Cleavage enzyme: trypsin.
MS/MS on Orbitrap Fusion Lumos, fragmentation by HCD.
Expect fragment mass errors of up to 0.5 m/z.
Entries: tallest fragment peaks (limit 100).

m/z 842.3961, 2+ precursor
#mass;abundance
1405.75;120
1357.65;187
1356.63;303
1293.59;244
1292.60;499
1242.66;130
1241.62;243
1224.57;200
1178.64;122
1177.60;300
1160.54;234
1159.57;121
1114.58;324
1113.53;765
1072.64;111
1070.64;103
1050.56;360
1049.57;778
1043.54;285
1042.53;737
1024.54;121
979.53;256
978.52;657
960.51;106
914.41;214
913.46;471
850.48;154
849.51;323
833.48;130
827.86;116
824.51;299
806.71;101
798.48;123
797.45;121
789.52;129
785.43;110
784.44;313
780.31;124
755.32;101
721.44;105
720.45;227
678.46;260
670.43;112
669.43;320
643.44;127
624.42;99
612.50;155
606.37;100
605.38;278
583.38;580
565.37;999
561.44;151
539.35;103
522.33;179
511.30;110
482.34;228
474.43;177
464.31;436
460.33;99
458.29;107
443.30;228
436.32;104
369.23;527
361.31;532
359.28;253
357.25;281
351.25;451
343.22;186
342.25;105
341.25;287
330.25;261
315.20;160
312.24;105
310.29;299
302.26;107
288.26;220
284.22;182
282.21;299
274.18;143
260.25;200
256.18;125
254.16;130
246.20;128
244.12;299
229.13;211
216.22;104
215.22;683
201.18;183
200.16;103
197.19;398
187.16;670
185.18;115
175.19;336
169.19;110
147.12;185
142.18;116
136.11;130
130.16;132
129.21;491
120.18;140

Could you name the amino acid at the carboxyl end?
It is arginine (R).

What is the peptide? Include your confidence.
LTLDQAEEDM[Oxidation]YALR
Estimated probability: 99%

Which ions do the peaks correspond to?
1113.53	y9
1042.53	y8
215.22	b2
187.16	a2
913.46	y7
197.19	b2-H2O
175.19	y1
1114.58	y9 M+1
669.43	y5
784.44	y6
1356.63	y11
310.29	b3-H2O
341.25	y3-H2O
1043.54	y8 M+1
359.28	y3
1241.62	y10
443.30	b4
288.26	y2
914.41	y7 M+1
1224.57	y10-NH3
1357.65	y11 M+1
522.33	y4
136.11	Imm-Y
1242.66	y10 M+1
833.48	p-H2O^2
1024.54	y8-H2O
670.43	y5 M+1
785.43	y6 M+1
624.42	b6-H2O